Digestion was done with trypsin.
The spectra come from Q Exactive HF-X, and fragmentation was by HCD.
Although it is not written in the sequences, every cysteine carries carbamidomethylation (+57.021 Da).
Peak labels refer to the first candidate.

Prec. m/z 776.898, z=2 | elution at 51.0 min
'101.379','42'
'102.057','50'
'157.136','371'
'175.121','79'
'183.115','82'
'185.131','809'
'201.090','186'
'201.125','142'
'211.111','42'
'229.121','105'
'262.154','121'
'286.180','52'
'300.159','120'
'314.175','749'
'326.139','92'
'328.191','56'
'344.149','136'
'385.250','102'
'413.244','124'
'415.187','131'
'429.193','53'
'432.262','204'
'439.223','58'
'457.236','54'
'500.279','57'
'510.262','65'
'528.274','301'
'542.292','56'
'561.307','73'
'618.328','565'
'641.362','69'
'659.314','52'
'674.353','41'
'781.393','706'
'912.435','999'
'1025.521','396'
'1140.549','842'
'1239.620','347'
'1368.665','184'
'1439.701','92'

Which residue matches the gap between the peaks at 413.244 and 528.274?
It works out to 115.030, which fits aspartate (D) (residue mass 115.027).

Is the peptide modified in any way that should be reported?
No, there is none to report.

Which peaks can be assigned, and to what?
175.12 y1 +R
262.15 y2 +S
432.26 y4 +GI
561.31 y5 +E
618.33 y6 +G
781.39 y7 +Y
912.44 y8 +M
1025.52 y9 +I
1140.55 y10 +D
1239.62 y11 +V
1368.67 y12 +E
1439.70 y13 +A
185.13 b2 +IA
314.18 b3 +E
413.24 b4 +V
528.27 b5 +D
641.36 b6 +I
510.26 b5-H2O
157.14 a2
286.18 a3
385.25 a4
500.28 a5
183.12 int(IS-H2O)
201.09 int(AE)
201.13 int(IS)
211.11 int(EV-H2O)
229.12 int(EV)
300.16 int(AEV)
326.14 int(EVD-H2O)
328.19 int(VDI)
344.15 int(EVD)
415.19 int(AEVD)
457.24 int(EVDI)
102.06 E immonium

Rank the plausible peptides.
IAEVDIMYGEGISR
Confidence: firm

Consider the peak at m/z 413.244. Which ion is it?
The signal at m/z 413.244 is annotated b4: the first 4 residues (IAEV), charge 1+.

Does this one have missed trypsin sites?
There are none.

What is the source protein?
Protein RecA (recA, A0AAW9JZW8, Carnobacterium maltaromaticum), residues 256 to 269.